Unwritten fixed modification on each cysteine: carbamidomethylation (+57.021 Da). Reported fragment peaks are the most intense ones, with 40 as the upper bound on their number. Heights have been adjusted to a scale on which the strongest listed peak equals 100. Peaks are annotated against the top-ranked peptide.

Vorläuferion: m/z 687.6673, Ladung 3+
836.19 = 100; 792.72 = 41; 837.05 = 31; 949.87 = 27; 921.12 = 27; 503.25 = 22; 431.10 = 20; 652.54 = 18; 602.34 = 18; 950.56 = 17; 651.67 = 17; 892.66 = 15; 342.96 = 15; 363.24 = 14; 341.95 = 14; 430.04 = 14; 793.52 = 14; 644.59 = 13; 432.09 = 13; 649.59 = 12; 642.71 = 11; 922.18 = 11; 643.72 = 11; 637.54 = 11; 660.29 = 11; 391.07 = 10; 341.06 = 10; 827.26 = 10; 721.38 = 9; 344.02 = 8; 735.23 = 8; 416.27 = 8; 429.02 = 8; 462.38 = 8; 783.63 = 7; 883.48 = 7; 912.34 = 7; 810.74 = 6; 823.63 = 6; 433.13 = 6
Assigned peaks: {"y4": 416.27, "y5": 503.25, "y6": 602.34, "y14(2+)": 735.23, "y15(2+)": 792.72, "y16(2+)": 836.19, "y17(2+)": 892.66, "y18(2+)": 921.12, "y19(2+)": 949.87, "b4": 391.07, "b12(2+)": 637.54, "b16(2+)": 823.63, "y15-18(2+)": 783.63, "y17-18(2+)": 883.48, "b14-18(2+)": 721.38, "a4": 363.24}
Suggested sequence: YGGLSN[+0.9840]GEHLEDVSVSLAGR
Assignment confidence: favoured, 65%
Neutral mass: 2059.980 Da

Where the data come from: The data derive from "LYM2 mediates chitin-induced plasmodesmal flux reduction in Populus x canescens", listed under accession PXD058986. Derived from Populus tremula x Populus alba. Experimental condition: strain: INRA 717-1B4; material: leaf; extract: chitin bead affinity pull-down, SDS-PAGE gel slice in-gel tryptic digest. The enzyme used for digestion was trypsin. The instrument in this experiment was LTQ Orbitrap Velos. Fragment tolerance: 0.5 m/z.